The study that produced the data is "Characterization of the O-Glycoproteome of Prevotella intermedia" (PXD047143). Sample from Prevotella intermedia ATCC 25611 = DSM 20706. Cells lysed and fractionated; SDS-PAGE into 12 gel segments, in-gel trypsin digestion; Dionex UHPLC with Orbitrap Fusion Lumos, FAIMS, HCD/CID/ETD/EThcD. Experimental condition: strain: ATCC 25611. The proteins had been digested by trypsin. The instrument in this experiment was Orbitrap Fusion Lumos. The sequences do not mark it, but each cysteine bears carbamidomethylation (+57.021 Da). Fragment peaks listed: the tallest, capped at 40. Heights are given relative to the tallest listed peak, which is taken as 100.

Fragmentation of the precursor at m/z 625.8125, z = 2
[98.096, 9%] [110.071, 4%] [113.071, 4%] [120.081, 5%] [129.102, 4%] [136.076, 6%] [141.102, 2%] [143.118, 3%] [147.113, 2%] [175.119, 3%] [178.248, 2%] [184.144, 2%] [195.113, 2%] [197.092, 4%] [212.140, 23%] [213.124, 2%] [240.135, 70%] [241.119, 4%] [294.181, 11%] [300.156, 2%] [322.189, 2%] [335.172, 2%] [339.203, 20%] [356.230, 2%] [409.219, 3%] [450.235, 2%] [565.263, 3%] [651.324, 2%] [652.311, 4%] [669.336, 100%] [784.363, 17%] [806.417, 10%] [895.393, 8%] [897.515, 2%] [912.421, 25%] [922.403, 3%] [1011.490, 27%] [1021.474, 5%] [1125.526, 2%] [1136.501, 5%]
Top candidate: (+26.02)-VNVQDPYSFR - 0.85; else none of these - 0.15
PTMs: an acetaldehyde adduct on the N-terminus | Calculated monoisotopic mass: 1249.6091 Da | Matched intensity: 81% | Cleavages seen: 8 of 9 | Neutral mass: 1249.610 Da
Fragment assignments:
a1 98.096
Imm-F 120.081
Imm-Y 136.076
y1 175.119
a2 212.140
b2 240.135
y2 322.189
y5++ 335.172
b3 339.203
y3 409.219
b4-NH3 450.235
b5-NH3 565.263
y5-H2O 651.324
y5-NH3 652.311
y5 669.336
y6 784.363
y7-NH3 895.393
y7 912.421
y8 1011.490
y9 1125.526